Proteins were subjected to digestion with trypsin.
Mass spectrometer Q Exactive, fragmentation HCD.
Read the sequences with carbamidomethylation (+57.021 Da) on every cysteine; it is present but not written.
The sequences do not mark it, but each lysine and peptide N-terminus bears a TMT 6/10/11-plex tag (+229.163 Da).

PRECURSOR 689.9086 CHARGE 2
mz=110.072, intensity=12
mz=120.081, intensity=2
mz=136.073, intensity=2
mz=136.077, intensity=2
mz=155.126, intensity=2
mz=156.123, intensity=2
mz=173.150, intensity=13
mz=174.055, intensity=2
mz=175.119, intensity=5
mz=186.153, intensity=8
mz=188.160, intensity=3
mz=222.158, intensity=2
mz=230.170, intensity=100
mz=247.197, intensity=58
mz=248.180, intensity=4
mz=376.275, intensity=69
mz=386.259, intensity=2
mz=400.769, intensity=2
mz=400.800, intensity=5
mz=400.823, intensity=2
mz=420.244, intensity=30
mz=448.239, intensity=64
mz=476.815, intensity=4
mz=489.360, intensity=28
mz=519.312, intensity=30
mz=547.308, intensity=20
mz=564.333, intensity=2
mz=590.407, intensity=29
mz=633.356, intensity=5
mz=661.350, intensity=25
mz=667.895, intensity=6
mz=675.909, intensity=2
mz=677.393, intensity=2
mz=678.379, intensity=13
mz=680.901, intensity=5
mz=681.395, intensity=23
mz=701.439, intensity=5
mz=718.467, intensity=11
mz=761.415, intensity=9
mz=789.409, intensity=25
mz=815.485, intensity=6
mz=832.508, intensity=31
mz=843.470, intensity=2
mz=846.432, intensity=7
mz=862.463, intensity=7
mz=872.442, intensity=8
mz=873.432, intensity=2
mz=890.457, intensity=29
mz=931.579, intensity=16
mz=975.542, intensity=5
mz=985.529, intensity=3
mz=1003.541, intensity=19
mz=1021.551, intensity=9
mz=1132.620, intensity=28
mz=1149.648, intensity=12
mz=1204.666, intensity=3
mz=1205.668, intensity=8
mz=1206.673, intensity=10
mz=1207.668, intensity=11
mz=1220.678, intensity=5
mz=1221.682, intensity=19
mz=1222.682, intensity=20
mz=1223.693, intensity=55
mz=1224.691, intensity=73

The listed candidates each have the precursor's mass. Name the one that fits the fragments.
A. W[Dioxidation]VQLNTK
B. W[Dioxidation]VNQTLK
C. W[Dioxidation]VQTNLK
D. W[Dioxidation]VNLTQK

Answer: B
Matched b and y ions by option: 6 for A, 12 for B, 8 for C and 8 for D.

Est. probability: 90%
Fragment annotation: cleaved tag = 230.170, y(1) = 376.275, b(1) = 448.239, y(5) = 832.508, a(1) = 420.244, a(2) = 519.312, y(3) = 590.407, b(5) = 890.457, y(2) = 489.360, b(4) = 789.409, b(3) = 661.350, precursor-NH3 2+ = 681.395, b(2) = 547.308, b(6) = 1003.541, y(6) = 931.579, y(4) = 718.467, a(4) = 761.415, b(5)-H2O = 872.442, a(5) = 862.463, y(5)-NH3 = 815.485, a(3) = 633.356, precursor-H2O 2+ = 680.901, y(4)-NH3 = 701.439, a(6) = 975.542, b(6)-H2O = 985.529, b(5)-NH3 = 873.432